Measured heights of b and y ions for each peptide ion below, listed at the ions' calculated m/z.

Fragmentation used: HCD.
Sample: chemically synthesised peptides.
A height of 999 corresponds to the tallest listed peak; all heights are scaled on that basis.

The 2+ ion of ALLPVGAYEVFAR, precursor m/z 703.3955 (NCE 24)
175.119 (17) y1
185.128 (180) b2
246.156 (9) y2
298.213 (121) b3
393.224 (15) y3
395.265 (15) b4
494.334 (18) b5
506.267 (7) y9++
551.355 (13) b6
554.793 (999) y10++
611.335 (246) y11++
621.336 (17) y5
622.392 (9) b7
784.399 (46) y6
855.436 (31) y7
912.457 (114) y8
1011.526 (29) y9
1108.579 (274) y10
1221.663 (13) y11

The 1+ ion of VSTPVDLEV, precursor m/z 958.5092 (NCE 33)
247.129 (265) y2
385.208 (290) b4
599.304 (148) b6
671.361 (999) y6
772.409 (158) y7

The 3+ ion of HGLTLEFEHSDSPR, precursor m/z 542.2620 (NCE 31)
175.119 (199) y1
195.088 (404) b2
308.172 (112) b3
349.664 (801) y6++
359.204 (411) y3
409.219 (85) b4
414.186 (166) y7++
474.231 (172) y4
487.720 (254) y8++
522.303 (144) b5
532.762 (362) b9++
561.263 (999) y5
608.783 (103) y10++
633.791 (149) b11++
651.346 (661) b6
659.307 (219) y11++
677.307 (150) b12++
698.322 (817) y6
715.849 (234) y12++
744.360 (514) y13++
798.414 (241) b7
827.364 (269) y7
927.457 (459) b8

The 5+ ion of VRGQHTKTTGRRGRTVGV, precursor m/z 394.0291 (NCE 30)
118.086 (108) y1
175.108 (64) y2
256.177 (68) b2
289.662 (160) b5++
313.198 (77) b3
387.227 (388) y11+++
404.233 (107) b7++
429.925 (365) y12+++
441.257 (558) b4
454.757 (141) b8++
463.608 (999) y13+++
509.294 (201) y14+++
578.316 (83) b5
580.336 (173) y11++

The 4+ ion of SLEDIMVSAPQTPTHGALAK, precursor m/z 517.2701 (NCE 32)
147.113 (347) y1
201.123 (600) b2
218.150 (214) y2
298.679 (39) y6++
299.171 (135) y9+++
330.166 (181) b3
331.234 (61) y3
374.208 (34) y11+++
402.271 (34) y4
445.193 (652) b4
448.253 (43) y9++
459.293 (243) y5
512.283 (102) y10++
558.277 (575) b5
560.809 (999) y11++
596.352 (191) y6
639.844 (118) y13++
689.317 (498) b6
788.386 (70) b7
794.452 (149) y8
895.500 (189) y9
1120.611 (40) y11